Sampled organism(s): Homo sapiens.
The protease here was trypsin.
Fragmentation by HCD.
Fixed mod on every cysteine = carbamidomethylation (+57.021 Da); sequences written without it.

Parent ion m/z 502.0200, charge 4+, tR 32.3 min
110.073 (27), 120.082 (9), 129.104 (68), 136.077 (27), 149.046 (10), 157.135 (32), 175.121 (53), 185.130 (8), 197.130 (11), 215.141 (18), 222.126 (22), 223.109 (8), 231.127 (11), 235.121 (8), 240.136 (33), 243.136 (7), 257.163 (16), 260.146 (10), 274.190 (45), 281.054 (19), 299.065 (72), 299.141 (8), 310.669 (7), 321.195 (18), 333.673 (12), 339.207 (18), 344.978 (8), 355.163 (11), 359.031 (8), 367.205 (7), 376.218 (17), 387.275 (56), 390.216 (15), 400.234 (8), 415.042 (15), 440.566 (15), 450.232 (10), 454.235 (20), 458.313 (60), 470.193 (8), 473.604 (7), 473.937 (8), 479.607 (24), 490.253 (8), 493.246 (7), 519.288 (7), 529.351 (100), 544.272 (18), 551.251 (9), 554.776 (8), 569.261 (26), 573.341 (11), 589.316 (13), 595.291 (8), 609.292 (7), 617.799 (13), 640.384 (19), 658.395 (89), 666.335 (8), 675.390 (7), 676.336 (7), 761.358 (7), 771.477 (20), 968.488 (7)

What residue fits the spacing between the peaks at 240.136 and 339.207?
For a gap of 99.071, the match is valine (V), with residue mass 99.068.

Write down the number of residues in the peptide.
The peptide has 17 residues.

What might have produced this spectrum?
[Gln->pyro-Glu]-QKVDDDRKHEIEAAIVR (confidence 0.99)

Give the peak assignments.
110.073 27 imm H
120.082 9 none
129.104 68 none
136.077 27 none
149.046 10 none
157.135 32 internal-AI-CO
175.121 53 y1
185.130 8 internal-AI
197.130 11 none
215.141 18 internal-EI-CO
222.126 22 b2-H2O
223.109 8 b2-NH3
231.127 11 none
235.121 8 none
240.136 33 b2
243.136 7 internal-EI
257.163 16 y2-NH3
260.146 10 none
274.190 45 y2
281.054 19 none
299.065 72 none
299.141 8 none
310.669 7 none
321.195 18 b3-H2O
333.673 12 none
339.207 18 b3
344.978 8 none
355.163 11 none
359.031 8 none
367.205 7 none
376.218 17 none
387.275 56 y3
390.216 15 none
400.234 8 internal-DRK
415.042 15 none
440.566 15 none
450.232 10 none
454.235 20 b4
458.313 60 y4
470.193 8 none
473.604 7 none
473.937 8 none
479.607 24 y12³⁺
490.253 8 none
493.246 7 none
519.288 7 none
529.351 100 y5
544.272 18 b9-H2O²⁺
551.251 9 b5-H2O
554.776 8 none
569.261 26 b5
573.341 11 none
589.316 13 y15³⁺
595.291 8 none
609.292 7 b10-NH3²⁺
617.799 13 b10²⁺
640.384 19 y6-H2O
658.395 89 y6
666.335 8 none
675.390 7 none
676.336 7 none
761.358 7 none
771.477 20 y7
968.488 7 b8

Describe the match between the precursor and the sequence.
We calculate m/z 502.0170, so the error is +6.0 ppm.

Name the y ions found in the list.
y1, y2, y3, y4, y5, y6, y7, y12 and y15.

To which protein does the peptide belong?
Cullin-3 (CUL3, Q13618), residues 693 to 709.

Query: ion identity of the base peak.
The m/z 529.351 peak is y5, meaning the last 5 residues (AAIVR), charge 1+.